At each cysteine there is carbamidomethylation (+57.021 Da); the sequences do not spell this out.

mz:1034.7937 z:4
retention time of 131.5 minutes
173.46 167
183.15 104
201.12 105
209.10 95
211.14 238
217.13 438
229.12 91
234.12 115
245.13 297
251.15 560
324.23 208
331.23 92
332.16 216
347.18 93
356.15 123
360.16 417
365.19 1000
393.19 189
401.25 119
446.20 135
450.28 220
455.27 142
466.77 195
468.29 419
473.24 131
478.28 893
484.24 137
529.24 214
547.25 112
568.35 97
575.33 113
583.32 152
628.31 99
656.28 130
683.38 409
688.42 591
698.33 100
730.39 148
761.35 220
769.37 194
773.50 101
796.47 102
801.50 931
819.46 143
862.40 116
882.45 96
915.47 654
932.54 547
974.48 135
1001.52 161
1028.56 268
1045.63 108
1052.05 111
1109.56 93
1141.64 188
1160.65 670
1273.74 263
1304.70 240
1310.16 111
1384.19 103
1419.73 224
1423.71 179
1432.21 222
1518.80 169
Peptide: IHNIPLIMIDIPFSNTVDTPEEKVDYLIGQFDHAIK
Posterior probability: 0.99
Alternatives: none close
Chemical formula: C190H295N45O56S; Explained intensity: 87%; Bond coverage: 24 of 35; From protein: R-phenyllactate dehydratase, medium subunit (fldB, D5RC20); Neutral mass: 4135.146 Da; Order not fixed by the main ion series: I1-H2, P12-F13, S14-V17, P20-K23, G29-Q30, A34-K36
Identified fragments:
mz,ion
331.23,y3
468.29,y4
583.32,y5
730.39,y6
915.47,y8
1028.56,y9
1141.64,y10
1304.70,y11
1419.73,y12
1518.80,y13
1001.52,y17^2+
1052.05,y18^2+
1109.56,y19^2+
1310.16,y23^2+
1432.21,y25^2+
251.15,b2
365.19,b3
478.28,b4
575.33,b5
688.42,b6
801.50,b7
401.25,b7^2+
932.54,b8
466.77,b8^2+
1045.63,b9
1160.65,b10
1273.74,b11
450.28,y4-H2O
1423.71,y25-NH3^2+
347.18,b3-H2O
773.50,a7
183.15,int(IP-CO)
201.12,int(TV)
209.10,int(HA)
211.14,int(IP)
217.13,int(PF-CO)
229.12,int(ID)
245.13,int(PF)
324.23,int(IPL)
332.16,int(PFS)
356.15,int(PEE)
360.16,int(MID)
446.20,int(PFSN)
455.27,int(PLIM)
473.24,int(IMID)
484.24,int(PEEK)
547.25,int(PFSNT)
568.35,int(PLIMI)
683.38,int(PLIMID)
698.33,int(PEEKVD)

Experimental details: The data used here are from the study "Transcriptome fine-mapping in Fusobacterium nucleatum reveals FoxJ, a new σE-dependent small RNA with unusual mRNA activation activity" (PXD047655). Organism: Fusobacterium nucleatum subsp. nucleatum ATCC 23726. Conditions of this sample: strain: ATCC 23726; material: cells; genome: NZ_CP028109.1. Peptides were produced with trypsin as the protease. The instrument was Orbitrap Fusion, and the fragmentation method was HCD.